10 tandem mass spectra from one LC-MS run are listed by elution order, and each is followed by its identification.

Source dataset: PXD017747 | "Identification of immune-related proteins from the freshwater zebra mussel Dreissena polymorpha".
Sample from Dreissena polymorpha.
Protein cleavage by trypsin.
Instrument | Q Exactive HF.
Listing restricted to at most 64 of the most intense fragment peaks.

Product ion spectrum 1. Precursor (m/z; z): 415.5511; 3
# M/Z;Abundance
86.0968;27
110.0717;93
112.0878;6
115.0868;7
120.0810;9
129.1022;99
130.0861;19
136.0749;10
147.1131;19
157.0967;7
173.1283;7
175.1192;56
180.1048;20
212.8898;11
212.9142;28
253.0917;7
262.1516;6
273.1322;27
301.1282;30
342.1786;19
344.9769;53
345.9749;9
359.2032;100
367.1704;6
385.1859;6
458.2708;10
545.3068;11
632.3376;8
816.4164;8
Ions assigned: y1+ +R (175.12) | y2+ +S (262.15) | y3+ +P (359.20) | y3++ (180.10) | y4+ +V (458.27) | y5+ +S (545.31) | y6+ +S (632.34) | y8+ +PS (816.42) | b2+ +HY (301.13) | y3-NH3+ (342.18) | b7-H2O++ (385.19) | a2+ (273.13) | imm. H (110.07) | imm. R-NH3 (112.09) | imm. Y (136.07)
Candidate: HYKPSSSVPSR
Match probability: 99%
Chemical formula: C54H85N17O17 | Precursor error: +0.4 ppm | Organism: Dreissena polymorpha | Measured neutral mass: 1243.631 Da | Order taken from the database: H1-Y2, P4-S5

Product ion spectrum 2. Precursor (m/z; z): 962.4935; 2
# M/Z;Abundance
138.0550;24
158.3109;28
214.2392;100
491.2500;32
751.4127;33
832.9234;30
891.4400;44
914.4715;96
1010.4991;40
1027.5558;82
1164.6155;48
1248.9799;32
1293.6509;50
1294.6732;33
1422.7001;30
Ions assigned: y5+ (491.25) | y7+ +FI (751.41) | y8+ +Y (914.47) | y9+ +I (1027.56) | y10+ +H (1164.62) | y11+ +E (1293.65) | y14++ +DKQ (832.92) | b8+ (1010.50)
Candidate: MKDKQEHIYFIAGTSR
Match probability: 90%
Chemical formula: C85H134N24O25S | Precursor error: +2.7 ppm | Organism: Dreissena polymorpha | Measured neutral mass: 1922.972 Da | Order taken from the database: M1-K2, D3-Q5, F10-I11, A12-R16

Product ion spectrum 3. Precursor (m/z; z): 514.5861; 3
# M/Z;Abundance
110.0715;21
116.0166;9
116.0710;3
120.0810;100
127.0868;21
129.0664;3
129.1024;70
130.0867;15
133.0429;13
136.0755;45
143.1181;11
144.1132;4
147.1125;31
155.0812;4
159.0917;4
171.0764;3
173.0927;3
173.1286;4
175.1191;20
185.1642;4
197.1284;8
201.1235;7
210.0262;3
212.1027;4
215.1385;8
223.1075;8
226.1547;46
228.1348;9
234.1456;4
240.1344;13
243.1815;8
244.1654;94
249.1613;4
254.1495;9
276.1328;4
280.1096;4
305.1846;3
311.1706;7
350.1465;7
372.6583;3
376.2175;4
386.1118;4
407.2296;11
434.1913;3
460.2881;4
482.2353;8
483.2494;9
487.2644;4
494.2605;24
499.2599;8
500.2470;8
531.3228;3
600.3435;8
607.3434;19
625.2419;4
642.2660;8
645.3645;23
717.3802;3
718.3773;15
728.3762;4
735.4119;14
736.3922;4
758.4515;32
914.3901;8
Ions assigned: y1+ +K (147.11) | y2+ +P (244.17) | y3+ +Y (407.23) | y4+ +S (494.26) | y5+ +I (607.34) | y6+ +Q (735.41) | b4+ (500.25) | y1-H2O+ (129.10) | y1-NH3+ (130.09) | y2-H2O+ (226.15) | y6-NH3+ (718.38) | b2-H2O+ (240.13) | b4-H2O+ (482.24) | b5-H2O+ (642.27) | IS-CO internal (173.13) | IS internal (201.12) | FQ internal (276.13) | imm. F (120.08) | imm. C(cam) (133.04) | imm. Y (136.08)
Candidate: EKQNC[Carbamidomethyl]FQISYPK
Match probability: 99%
Chemical formula: C68H104N18O21S | Precursor error: +1.3 ppm | Organism: Dreissena polymorpha | Measured neutral mass: 1540.736 Da | Order taken from the database: E1-N4, C5-F6

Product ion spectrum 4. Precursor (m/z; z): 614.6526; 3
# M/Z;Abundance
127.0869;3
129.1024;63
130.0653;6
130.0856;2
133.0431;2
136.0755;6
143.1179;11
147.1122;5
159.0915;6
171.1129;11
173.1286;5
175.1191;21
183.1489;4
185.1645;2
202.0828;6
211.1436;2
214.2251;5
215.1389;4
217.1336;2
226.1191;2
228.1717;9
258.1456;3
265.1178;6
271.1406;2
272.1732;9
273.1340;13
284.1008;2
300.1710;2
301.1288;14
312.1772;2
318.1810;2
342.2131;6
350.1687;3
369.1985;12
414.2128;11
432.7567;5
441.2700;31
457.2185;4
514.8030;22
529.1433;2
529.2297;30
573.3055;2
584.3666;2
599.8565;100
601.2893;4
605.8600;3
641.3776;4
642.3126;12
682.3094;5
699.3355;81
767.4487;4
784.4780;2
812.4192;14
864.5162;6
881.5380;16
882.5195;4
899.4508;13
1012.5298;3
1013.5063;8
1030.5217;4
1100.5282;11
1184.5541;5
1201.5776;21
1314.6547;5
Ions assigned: y1+ +R (175.12) | y2+ +H (312.18) | y3+ +G (369.20) | y4+ +C[Carbamidomethyl] (529.23) | y4++ (265.12) | y5+ +L (642.31) | y6+ +G (699.34) | y6++ (350.17) | y7+ +L (812.42) | y8+ +S (899.45) | y9+ +N (1013.51) | y10+ +S (1100.53) | y11+ +T (1201.58) | y11++ (601.29) | y12+ +I (1314.65) | b2+ +VK (228.17) | b3+ +N (342.21) | b5+ +WI (641.38) | b9+ (1030.52) | y6-NH3+ (682.31) | y11-NH3+ (1184.55) | b2-NH3+ (211.14) | b9-H2O+ (1012.53) | LG-CO internal (143.12) | LG internal (171.11) | SN internal (202.08) | IT internal (215.14) | SLG internal (258.15) | WI-CO internal (272.17) | NW-CO internal (273.13) | WI internal (300.17) | NW internal (301.13) | NWI internal (414.21) | imm. C(cam) (133.04) | imm. W (159.09)
Candidate: VKNWITSNSLGLC[Carbamidomethyl]GHR
Match probability: 98%
Chemical formula: C79H128N26O23S | Precursor error: -0.4 ppm | Organism: Dreissena polymorpha | Measured neutral mass: 1840.936 Da | Order taken from the database: V1-K2

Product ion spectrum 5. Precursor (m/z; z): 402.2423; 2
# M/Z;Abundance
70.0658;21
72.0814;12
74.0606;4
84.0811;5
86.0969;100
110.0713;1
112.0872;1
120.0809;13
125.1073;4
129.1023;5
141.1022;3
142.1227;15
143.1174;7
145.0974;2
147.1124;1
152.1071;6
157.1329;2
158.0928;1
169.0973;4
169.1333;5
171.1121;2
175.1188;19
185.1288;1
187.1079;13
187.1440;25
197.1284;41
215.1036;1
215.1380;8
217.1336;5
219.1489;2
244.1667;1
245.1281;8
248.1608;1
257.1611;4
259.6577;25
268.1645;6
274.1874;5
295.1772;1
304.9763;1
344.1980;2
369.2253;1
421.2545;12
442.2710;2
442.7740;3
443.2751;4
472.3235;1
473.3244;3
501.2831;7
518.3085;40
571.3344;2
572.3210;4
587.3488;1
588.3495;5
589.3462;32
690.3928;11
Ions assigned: y1+ +R (175.12) | y2+ +V (274.19) | y3+ +F (421.25) | y4+ +P (518.31) | y4++ (259.66) | y5+ +A (589.35) | y5++ (295.18) | y6+ +T (690.39) | b2+ +LT (215.14) | y1-NH3+ (158.09) | y2-NH3+ (257.16) | y4-NH3+ (501.28) | y5-NH3+ (572.32) | b2-H2O+ (197.13) | b3-H2O+ (268.16) | a2+ (187.14) | AP-CO internal (141.10) | AP internal (169.10) | PF-CO internal (217.13) | PF internal (245.13) | PFV internal (344.20) | imm. P (70.07) | imm. V (72.08) | imm. T (74.06) | imm. L/I (86.10) | imm. R-NH3 (112.09) | imm. F (120.08)
Candidate: LTAPFVR
Match probability: 99%
Chemical formula: C38H62N10O9 | Precursor error: -0.1 ppm | Measured neutral mass: 802.470 Da | Order taken from the database: none

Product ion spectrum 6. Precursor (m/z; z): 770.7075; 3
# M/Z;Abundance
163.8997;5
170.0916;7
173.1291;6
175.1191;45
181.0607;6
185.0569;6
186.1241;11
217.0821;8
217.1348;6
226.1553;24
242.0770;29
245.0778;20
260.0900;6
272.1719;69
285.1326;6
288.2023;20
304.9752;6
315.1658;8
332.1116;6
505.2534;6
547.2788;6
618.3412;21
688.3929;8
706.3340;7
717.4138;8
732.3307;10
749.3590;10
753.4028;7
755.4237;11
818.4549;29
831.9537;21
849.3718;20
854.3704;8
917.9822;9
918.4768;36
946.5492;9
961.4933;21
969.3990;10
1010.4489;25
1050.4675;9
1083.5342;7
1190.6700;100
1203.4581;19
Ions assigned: y1+ +R (175.12) | y4+ +QAM (505.25) | y5+ +I (618.34) | y6+ +V (717.41) | y7+ +T (818.45) | y8+ +K (946.55) | y10+ +PF (1190.67) | y12++ +GK (688.39) | y15++ +GTE (831.95) | y17++ +GD (917.98) | y18++ +S (961.49) | y20++ +DE (1083.53) | b3+ +GSD (260.09) | b3-H2O+ (242.08) | GK internal (186.12) | ES internal (217.08) | KP internal (226.16) | DE internal (245.08) | EGK internal (315.17) | SDE internal (332.11)
Candidate: GSDESGDGTEGKPFKTVIQAMR
Match probability: 99%
Chemical formula: C96H156N28O36S | Precursor error: +2.1 ppm | Organism: Dreissena polymorpha | Measured neutral mass: 2309.101 Da | Order taken from the database: G1-S2, G6-D7, G8-E10, G11-K12, P13-F14, Q19-M21

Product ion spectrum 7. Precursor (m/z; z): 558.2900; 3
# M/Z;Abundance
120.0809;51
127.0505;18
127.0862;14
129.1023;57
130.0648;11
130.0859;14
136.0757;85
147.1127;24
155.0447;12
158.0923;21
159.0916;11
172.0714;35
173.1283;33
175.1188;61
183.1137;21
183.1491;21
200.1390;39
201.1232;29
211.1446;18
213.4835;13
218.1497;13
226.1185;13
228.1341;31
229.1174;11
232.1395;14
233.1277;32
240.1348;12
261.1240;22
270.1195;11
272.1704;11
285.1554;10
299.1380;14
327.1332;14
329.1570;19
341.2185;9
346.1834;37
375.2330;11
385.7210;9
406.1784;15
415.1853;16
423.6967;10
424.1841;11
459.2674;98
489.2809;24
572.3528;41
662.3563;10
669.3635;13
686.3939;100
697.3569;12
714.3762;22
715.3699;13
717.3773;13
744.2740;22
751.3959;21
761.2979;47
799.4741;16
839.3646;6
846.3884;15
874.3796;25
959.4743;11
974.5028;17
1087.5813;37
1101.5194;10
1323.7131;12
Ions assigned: y1+ +R (175.12) | y2+ +G (232.14) | y3+ +N (346.18) | y4+ +L (459.27) | y5+ +I (572.35) | y6+ +N (686.39) | y7+ +I (799.47) | y13++ (751.40) | b2+ +GN (172.07) | b7+ (761.30) | b8+ +I (874.38) | b10+ +IN (1101.52) | y1-NH3+ (158.09) | y3-NH3+ (329.16) | y6-NH3+ (669.36) | y12-NH3++ (714.38) | b2-NH3+ (155.04) | b7-NH3+ (744.27) | a8+ (846.39) | IN-CO internal (200.14) | DI-CO internal (201.12) | IN internal (228.13) | DI internal (229.12) | LNG internal (285.16) | IIN internal (341.22)
Candidate: GNGTC[Carbamidomethyl]RDIINILNGR
Match probability: 99%
Chemical formula: C67H117N25O23S | Precursor error: +0.4 ppm | Organism: Dreissena polymorpha | Measured neutral mass: 1671.848 Da | Order taken from the database: G1-N2, G3-D7

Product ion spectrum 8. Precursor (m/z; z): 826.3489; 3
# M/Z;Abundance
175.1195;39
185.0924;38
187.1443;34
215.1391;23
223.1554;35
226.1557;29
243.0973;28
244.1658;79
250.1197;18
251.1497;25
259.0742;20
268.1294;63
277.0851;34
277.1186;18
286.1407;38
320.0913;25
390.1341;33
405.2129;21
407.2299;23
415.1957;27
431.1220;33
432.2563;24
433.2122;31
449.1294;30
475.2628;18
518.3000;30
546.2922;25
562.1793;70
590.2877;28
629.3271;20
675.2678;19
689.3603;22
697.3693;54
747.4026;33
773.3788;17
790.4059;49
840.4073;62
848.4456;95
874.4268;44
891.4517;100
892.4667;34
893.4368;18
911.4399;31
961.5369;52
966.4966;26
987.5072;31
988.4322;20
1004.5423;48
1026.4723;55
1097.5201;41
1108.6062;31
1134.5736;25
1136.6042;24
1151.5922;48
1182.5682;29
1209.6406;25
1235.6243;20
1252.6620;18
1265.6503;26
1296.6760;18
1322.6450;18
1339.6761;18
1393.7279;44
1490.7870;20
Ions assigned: y2+ +PK (244.17) | y3+ +Y (407.23) | y8+ (840.41) | y9+ +A (911.44) | y10+ +D (1026.47) | y11+ +A (1097.52) | b2+ +[Acetyl]-AE (243.10) | b3+ +M[Oxidation] (390.13) | b5+ +GD (562.18) | b6+ +I (675.27) | y2-H2O+ (226.16) | y9-H2O+ (893.44) | GDI internal (286.14) | M[Oxidation]GD internal (320.09)
Candidate: [Acetyl]-AEM[Oxidation]GDIGEDFEQADAGSSTTYPK
Match probability: 90%
Chemical formula: C103H153N25O44S | Precursor error: +1.0 ppm | Organism: Dreissena polymorpha | Measured neutral mass: 2476.025 Da | Order taken from the database: A1-E2, G4-D5, G7-Q12, G16-T20, P22-K23

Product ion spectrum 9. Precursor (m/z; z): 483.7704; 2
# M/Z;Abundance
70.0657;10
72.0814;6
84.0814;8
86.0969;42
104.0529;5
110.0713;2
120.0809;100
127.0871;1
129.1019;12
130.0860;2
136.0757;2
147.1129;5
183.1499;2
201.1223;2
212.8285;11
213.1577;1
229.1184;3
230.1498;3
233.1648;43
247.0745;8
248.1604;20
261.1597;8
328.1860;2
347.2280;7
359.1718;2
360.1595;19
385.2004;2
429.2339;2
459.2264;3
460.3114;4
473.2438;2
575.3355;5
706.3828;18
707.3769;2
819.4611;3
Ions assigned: y1+ +K (147.11) | y2+ +T (248.16) | y3+ +V (347.23) | y4+ +L (460.31) | y5+ +D (575.34) | y6+ +M (706.38) | y7+ +L (819.46) | b2+ +FL (261.16) | y1-H2O+ (129.10) | y1-NH3+ (130.09) | y2-H2O+ (230.15) | a2+ (233.16) | VT internal (201.12) | LV internal (213.16) | DL internal (229.12) | MD internal (247.07) | DLV internal (328.19) | LMD internal (360.16) | DLVT internal (429.23) | MDLV internal (459.23) | LMDL internal (473.24) | imm. V (72.08) | imm. K-NH3 (84.08) | imm. L/I (86.10) | imm. M (104.05) | imm. F (120.08)
Candidate: FLMDLVTK
Match probability: 99%
Chemical formula: C45H75N9O12S | Precursor error: +0.7 ppm | Organism: Dreissena polymorpha | Measured neutral mass: 965.526 Da | Order taken from the database: none

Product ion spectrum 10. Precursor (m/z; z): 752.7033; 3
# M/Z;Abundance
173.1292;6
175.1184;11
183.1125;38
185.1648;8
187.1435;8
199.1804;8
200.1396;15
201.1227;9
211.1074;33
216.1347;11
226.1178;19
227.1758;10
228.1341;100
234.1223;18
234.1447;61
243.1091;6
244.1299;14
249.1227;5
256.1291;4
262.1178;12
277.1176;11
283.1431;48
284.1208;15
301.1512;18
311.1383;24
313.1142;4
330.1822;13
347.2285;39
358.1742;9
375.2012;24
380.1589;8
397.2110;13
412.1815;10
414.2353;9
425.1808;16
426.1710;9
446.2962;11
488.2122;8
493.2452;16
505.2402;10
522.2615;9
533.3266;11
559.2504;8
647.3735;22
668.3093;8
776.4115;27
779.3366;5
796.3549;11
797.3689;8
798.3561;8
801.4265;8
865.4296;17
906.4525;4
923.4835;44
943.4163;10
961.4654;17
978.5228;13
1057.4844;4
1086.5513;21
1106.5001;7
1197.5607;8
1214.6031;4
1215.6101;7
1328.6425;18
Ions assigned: y2+ +SK (234.14) | y3+ +I (347.23) | y4+ +V (446.30) | y5+ +S (533.33) | y6+ +N (647.37) | y7+ +E (776.41) | y8+ +F (923.48) | y9+ +Y (1086.55) | y10+ +Q (1214.60) | y11+ +N (1328.64) | b2+ +IN (228.13) | b3+ +F (375.20) | y2-H2O+ (216.13) | y8-NH3+ (906.45) | y10-NH3+ (1197.56) | b2-NH3+ (211.11) | b3-NH3+ (358.17) | b5-NH3+ (668.31) | b12-H2O++ (796.35) | a2+ (200.14) | IS-CO internal (173.13) | IS-H2O internal (183.11) | IS internal (201.12) | NF-CO internal (234.12) | NQ internal (243.11) | DK internal (244.13) | FE-CO internal (249.12) | NF internal (262.12) | FE internal (277.12) | FY-CO internal (283.14) | NSV internal (301.15) | FY internal (311.14) | NSVI internal (414.24) | NFY internal (425.18) | FDKN internal (505.24)
Candidate: INFYFDKNQYFENSVISK
Match probability: 99%
Chemical formula: C106H150N24O31 | Precursor error: -0.8 ppm | Organism: Dreissena polymorpha | Measured neutral mass: 2255.088 Da | Order taken from the database: I1-N2, Y4-K7, S17-K18